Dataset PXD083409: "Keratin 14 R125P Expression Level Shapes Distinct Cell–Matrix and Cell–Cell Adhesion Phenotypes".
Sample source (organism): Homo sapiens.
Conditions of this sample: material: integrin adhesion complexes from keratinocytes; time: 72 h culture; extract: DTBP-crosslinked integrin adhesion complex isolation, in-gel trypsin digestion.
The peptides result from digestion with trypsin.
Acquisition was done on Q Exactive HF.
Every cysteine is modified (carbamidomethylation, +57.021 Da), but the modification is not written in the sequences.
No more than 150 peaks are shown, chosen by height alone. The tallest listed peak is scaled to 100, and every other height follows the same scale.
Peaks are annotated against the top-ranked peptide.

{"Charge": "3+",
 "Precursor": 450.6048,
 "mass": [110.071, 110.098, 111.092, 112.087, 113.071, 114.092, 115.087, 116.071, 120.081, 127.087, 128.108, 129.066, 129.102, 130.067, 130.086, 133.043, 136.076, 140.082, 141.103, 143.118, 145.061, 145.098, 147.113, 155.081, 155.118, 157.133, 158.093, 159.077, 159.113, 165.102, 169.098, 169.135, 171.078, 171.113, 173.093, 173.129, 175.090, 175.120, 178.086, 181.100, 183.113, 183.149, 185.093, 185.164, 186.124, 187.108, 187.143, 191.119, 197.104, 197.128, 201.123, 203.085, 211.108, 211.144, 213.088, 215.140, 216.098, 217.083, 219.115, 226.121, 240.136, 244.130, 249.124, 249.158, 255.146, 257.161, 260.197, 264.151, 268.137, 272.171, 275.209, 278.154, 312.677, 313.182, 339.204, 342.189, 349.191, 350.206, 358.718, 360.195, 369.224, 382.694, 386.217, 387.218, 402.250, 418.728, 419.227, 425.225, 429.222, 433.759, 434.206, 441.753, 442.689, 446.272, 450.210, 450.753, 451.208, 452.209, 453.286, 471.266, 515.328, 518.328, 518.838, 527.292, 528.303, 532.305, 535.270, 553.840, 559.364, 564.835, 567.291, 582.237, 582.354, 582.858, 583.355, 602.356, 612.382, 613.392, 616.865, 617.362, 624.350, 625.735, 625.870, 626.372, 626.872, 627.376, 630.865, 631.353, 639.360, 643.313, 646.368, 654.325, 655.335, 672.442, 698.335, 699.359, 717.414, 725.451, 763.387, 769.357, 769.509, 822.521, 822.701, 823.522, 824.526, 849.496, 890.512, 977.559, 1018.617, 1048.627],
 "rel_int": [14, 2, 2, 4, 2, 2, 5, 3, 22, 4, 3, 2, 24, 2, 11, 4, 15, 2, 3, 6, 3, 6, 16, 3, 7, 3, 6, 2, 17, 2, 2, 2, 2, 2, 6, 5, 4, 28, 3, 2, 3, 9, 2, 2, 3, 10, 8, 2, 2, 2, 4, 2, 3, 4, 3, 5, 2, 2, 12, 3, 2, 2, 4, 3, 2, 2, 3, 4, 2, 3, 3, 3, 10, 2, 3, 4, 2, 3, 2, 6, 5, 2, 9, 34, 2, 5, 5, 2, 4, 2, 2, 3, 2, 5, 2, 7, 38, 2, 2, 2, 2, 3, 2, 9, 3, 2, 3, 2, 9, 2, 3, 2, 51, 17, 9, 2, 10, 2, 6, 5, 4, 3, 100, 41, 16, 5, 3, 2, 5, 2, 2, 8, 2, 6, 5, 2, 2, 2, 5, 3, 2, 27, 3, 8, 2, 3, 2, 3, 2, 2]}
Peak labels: 112.087 (R-17 immonium), 158.093 (y1-17), 159.113 (a2), 169.098 (b2-18), 175.120 (y1), 187.108 (b2), 216.098 (internal-SGA), 226.121 (b3-18), 244.130 (b3), 257.161 (y2-17), 339.204 (internal-PLQ), 342.189 (internal-GAGR), 402.250 (y3), 515.328 (y4), 518.328 (y9(2+)), 553.840 (y10(2+)), 582.354 (y11(2+)), 582.858 (y11(2+) M+1), 583.355 (y11(2+) M+2), 612.382 (y5), 616.865 (y12-18(2+)), 617.362 (y12-18(2+) M+1), 625.870 (y12(2+)), 626.372 (y12(2+) M+1), 626.872 (y12(2+) M+2), 627.376 (y12(2+) M+3), 822.521 (y7), 823.522 (y7 M+1), 824.526 (y7 M+2), 1018.617 (y9-17)
Proposed peptides: {"VSGAGRPLPLQVR": "almost certain"}
Precursor mass error: -1.0 ppm
Backbone bonds with an ion: 9 of 12
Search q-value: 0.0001
Source protein: Cadherin EGF LAG seven-pass G-type receptor 1 (CELSR1, Q9NYQ6)
Position in protein: 79-91